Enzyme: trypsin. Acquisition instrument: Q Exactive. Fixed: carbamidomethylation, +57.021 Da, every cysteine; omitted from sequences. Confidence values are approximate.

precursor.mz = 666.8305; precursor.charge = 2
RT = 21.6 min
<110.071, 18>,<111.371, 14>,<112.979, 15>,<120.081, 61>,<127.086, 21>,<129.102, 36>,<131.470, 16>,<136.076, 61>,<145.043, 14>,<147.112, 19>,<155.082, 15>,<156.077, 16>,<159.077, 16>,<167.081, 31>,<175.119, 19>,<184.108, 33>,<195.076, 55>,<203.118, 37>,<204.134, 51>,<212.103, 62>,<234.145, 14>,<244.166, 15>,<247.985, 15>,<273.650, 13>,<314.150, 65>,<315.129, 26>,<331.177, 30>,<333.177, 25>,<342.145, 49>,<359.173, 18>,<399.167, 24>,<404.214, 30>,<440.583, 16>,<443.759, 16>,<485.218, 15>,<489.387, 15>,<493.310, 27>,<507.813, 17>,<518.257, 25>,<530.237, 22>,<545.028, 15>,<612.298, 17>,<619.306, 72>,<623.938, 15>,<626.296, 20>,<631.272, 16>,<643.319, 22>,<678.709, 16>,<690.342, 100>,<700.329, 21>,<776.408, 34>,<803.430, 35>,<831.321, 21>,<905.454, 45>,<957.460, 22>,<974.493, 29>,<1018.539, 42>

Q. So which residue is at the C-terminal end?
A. K, lysine.

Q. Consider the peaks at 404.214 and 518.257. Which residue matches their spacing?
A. The two peaks differ by 114.043; this matches asparagine (N), residue mass 114.043.

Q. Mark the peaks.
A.
| m/z | ion |
|---|---|
| 147.11 | y1 +K |
| 204.13 | y2 +G |
| 333.18 | y3 +E |
| 404.21 | y4 +A |
| 518.26 | y5 +N |
| 619.31 | y6 +T |
| 690.34 | y7 +A |
| 803.43 | y8 +I |
| 974.49 | y10 +GN |
| 155.08 | b1 +[Delta:H(2)C(2)]-Q |
| 212.10 | b2 +G |
| 359.17 | b3 +F |
| 530.24 | b5 +GN |
| 643.32 | b6 +I |
| 129.10 | y1-H2O |
| 957.46 | y10-NH3 |
| 195.08 | b2-NH3 |
| 342.15 | b3-NH3 |
| 399.17 | b4-NH3 |
| 626.30 | b6-NH3 |
| 127.09 | a1 |
| 184.11 | a2 |
| 331.18 | a3 |
| 315.13 | int(NAE) |
| 120.08 | imm(F) |

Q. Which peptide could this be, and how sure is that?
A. [Delta:H(2)C(2)]-QGFGNIATNAEGK
Assignment confidence: 85%

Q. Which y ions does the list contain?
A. y1, y2, y3, y4, y5, y6, y7, y8 and y10.